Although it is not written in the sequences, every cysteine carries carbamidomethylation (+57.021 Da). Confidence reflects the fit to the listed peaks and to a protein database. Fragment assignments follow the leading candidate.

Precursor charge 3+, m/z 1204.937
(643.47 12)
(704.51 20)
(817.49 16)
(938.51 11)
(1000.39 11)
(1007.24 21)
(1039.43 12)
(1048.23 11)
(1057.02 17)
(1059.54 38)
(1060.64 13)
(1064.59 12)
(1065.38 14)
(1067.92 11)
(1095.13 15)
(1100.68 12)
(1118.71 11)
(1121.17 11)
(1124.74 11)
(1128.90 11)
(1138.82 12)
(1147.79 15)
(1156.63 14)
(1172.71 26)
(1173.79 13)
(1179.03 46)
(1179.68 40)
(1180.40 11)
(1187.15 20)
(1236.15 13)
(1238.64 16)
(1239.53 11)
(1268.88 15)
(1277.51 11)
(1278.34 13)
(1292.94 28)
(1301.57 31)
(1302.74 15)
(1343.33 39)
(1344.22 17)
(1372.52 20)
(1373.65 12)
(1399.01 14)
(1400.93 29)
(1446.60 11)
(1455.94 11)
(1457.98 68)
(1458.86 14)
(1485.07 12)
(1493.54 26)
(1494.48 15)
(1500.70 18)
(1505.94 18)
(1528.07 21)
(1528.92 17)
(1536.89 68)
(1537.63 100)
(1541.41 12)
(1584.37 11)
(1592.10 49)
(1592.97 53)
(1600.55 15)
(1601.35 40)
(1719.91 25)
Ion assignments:
- 704.51: y6
- 817.49: y7
- 1059.54: y9
- 1172.71: y10
- 1301.57: y11
- 1372.52: y12
- 1500.70: y13
- 1007.24: y17²⁺
- 1064.59: y18²⁺
- 1128.90: y19²⁺
- 1179.03: y20²⁺
- 1292.94: y22²⁺
- 1343.33: y23²⁺
- 1400.93: y24²⁺
- 1457.98: y25²⁺
- 1493.54: y26²⁺
- 1536.89: y27²⁺
- 1100.68: y29³⁺
- 1000.39: b18²⁺
- 1057.02: b19²⁺
- 1121.17: b20²⁺
- 1156.63: b21²⁺
- 1277.51: b23²⁺
- 1399.01: b25²⁺
- 1505.94: b27²⁺
- 1541.41: b28²⁺
- 1719.91: b31²⁺
- 1238.64: b12-H2O
- 1600.55: b15 or y28²⁺
- 1060.64: y9 iso1
- 1173.79: y10 iso1
- 1239.53: b12-H2O iso1
- 1302.74: y11 iso1
- 1373.65: y12 iso1
Interpretation: ELAVQSANDTNITQDRNEIQAEINQLTAEIDR [firm, 99%]
PTMs: none; Chemical formula: C148H246N46O59; Theoretical neutral mass: 3611.7663 Da; Intensity explained: 55%; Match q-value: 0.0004; Residues the ladder does not order: E1-A3, V4-Q5, N11-I12, R16-E18, N24-Q25, E29-D31

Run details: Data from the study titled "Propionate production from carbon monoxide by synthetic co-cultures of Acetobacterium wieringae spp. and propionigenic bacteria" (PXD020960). The study covers Acetobacterium wieringae and Anaerotignum neopropionicum DSM 3847. The study asks how a synthetic co-culture of the carboxydotrophic acetogen Acetobacterium wieringae strain JM and the propionigenic Anaerotignum neopropionicum converts carbon monoxide into propionate. Co-cultures grown on CO with acetate were sampled for proteomics at the acetogenic phase (day 4) and at later propionigenic phases (days 11 and 15); gel lanes were cut into slices and measured separately. The protease used was trypsin. Mass spectrometer: LTQ Orbitrap. Fragmentation method: CID. Fragments were measured at unit resolution, so match them within 0.5 m/z.